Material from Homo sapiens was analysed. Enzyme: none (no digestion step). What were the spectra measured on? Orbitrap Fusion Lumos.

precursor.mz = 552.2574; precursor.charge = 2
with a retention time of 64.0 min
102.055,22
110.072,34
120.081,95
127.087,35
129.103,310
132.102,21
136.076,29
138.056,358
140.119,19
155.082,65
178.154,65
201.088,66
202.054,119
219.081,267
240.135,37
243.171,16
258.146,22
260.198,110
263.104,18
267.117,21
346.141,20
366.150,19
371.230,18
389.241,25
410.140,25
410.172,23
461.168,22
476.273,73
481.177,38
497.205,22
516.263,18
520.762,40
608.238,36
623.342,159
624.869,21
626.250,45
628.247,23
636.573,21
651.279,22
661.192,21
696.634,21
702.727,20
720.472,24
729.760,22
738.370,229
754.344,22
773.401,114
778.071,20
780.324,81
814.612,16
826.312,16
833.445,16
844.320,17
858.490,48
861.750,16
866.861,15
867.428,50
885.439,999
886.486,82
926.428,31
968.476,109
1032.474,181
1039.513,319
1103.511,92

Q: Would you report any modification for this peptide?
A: Yes, namely oxidation on M2.

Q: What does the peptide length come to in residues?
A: 9 residues long.

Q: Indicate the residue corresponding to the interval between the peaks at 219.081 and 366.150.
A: The interval measures 147.069 and matches phenylalanine (F), residue mass 147.068.

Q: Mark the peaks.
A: immonium E = 102.06; immonium F = 120.08; y1 = 132.10; b2-CH4SO = 155.08; b2 = 219.08; internal EK-H2O = 240.14; y2-NH3 = 243.17; internal EK = 258.15; y2 = 260.20; internal FD = 263.10; b3 = 366.15; y3-H2O = 371.23; y3 = 389.24; internal M[Oxidation]FD = 410.14; internal FDF = 410.17; y4 = 476.27; b4 = 481.18; internal FDFS = 497.21; y5 = 623.34; b5 = 628.25; b6-CH4SO = 651.28; y6 = 738.37; b7-CH4SO = 780.32; b7-H2O = 826.31; b7 = 844.32; y7-H2O = 867.43; y7 = 885.44; y8-CH4SO = 968.48; y8 = 1032.47; precursor = 1103.51

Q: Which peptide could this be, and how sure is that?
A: AM[Oxidation]FDFSEKL (99%)